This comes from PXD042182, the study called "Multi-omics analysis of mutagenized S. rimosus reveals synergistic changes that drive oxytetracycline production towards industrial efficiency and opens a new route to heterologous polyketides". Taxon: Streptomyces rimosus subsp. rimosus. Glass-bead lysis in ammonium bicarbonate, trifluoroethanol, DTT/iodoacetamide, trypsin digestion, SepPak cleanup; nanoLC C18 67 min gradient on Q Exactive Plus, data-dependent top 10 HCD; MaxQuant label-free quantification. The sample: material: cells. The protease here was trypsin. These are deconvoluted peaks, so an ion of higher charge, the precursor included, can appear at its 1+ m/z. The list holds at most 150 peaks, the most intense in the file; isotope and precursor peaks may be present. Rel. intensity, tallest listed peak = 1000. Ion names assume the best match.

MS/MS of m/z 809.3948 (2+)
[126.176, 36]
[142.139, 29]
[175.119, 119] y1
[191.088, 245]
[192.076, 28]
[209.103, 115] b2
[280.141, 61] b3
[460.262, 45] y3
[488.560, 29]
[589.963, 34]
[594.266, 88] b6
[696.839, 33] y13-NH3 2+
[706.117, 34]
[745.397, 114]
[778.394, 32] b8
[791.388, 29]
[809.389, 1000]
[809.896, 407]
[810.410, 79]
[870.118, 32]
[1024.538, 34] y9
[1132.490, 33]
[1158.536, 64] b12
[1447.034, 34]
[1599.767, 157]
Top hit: AHAQADLAAHGDERR - 0.90
Mods: none | Chemical formula: C65H104N26O23 | Mass error: -1.1 ppm | Bond coverage: 6 of 14 | Taxon: Streptomyces rimosus | Stretches of unproven order: A1-H2, Q4-D6, L7-A8, A9-D12, E13-R14